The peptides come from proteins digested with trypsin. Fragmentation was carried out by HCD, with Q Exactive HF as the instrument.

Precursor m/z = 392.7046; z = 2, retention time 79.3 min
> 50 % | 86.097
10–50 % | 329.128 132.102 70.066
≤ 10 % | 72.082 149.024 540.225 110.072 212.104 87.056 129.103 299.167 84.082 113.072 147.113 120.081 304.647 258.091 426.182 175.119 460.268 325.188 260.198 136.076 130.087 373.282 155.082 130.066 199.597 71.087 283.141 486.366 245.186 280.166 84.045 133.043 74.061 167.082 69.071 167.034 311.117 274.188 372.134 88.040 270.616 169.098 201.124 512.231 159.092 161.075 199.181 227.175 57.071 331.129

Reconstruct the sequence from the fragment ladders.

Precursor (2+) at m/z 392.7046: neutral mass 783.395 Da.

b ladder, starting at 1.007 for a proton, read from the N-terminus:
b2 258.091: +257.084 = maybe C(+57.02) + P, or E + Q; order not shown
b3 329.128: +71.037 = A
b4 426.182: +97.054 = P
b5 540.225: +114.043 = N
Subtracting water and the last b ion from MH+: 226.17 = perhaps L/I + L/I

Partial sequence: [257.084]APN[226.17].

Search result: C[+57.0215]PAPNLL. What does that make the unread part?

257.084 Da is C[+57.0215]P, whose residues add up to 257.083.
226.17 Da is LL, whose residues add up to 226.168.
Total: 783.395 Da calculated, 783.395 Da from the precursor.

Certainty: 90%
Ions assigned: 70.07 immonium P, 86.10 immonium L/I, 87.06 immonium N, 132.10 y1, 133.04 a1, 169.10 int(PA), 212.10 int(PN), 227.18 y2-H2O, 245.19 y2, 258.09 b2, 283.14 int(APN), 311.12 b3-H2O, 325.19 int(PNL), 329.13 b3, 426.18 b4, 512.23 a5, 540.23 b5